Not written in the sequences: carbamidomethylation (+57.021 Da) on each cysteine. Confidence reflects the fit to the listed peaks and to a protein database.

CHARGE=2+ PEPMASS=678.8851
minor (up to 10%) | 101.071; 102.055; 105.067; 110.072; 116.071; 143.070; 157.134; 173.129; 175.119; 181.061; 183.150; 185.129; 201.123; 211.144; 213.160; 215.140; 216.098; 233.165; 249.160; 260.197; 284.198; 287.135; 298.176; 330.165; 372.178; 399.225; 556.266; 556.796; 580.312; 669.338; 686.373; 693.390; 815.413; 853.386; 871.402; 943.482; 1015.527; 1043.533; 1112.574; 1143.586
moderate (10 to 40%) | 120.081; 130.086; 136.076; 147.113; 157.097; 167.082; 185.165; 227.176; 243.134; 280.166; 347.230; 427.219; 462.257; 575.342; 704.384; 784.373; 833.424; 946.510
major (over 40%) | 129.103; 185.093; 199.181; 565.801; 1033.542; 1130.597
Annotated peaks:
y1: 147.11
y2: 260.20
y3: 347.23
y4: 462.26
y5: 575.34
y6: 704.38
y7: 833.42
y8: 946.51
y9: 1033.54
y10: 1130.60
y10^2: 565.80
b2: 227.18
y1-18: 129.10
y1-17: 130.09
y6-18: 686.37
y7-18: 815.41
y9-18: 1015.53
y10-18^2: 556.80
a2: 199.18
int. PS-28: 157.10
int. PS-18: 167.08
int. SL-28: 173.13
int. IP-28: 183.15
int. PS: 185.09
int. SL: 201.12
int. IP: 211.14
int. LE-28: 215.14
int. LE: 243.13
int. IPS-18: 280.17
int. IPS: 298.18
int. SLE: 330.17
int. LEE: 372.18
int. PSLE: 427.22
int. PSLEE: 556.27
imm. E: 102.06
Leading candidate: IIPSLEELDSLK
Assignment confidence: 99%
Formula: C61H105N13O21; Calculated mass: 1355.7548 Da; Precursor mass error: +0.6 ppm; Matched intensity: 80%; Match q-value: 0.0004; Protein match: Nucleolar and spindle-associated protein 1 (NUSAP1, Q9BXS6); Taxon: Homo sapiens; Observed mass: 1355.756 Da; Order not fixed by the main ion series: none

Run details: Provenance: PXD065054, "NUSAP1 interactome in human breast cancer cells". Species: Homo sapiens. Flag-tagged NUSAP1 was immunoprecipitated from MG132-treated triple-negative breast cancer cells to identify its binding partners. The interactome was used to find transcriptional corepressors that link NUSAP1 to HIF repression. Sample details: strain: MDA-MB-231; material: cell lysate; genotype: stable Flag-NUSAP1 expression; health: triple-negative breast cancer; treatment: MG132; dose: 10 µM; time: 6 h; extract: anti-Flag immunoprecipitation. The peptides result from digestion with trypsin. Acquisition: HCD on Q Exactive HF.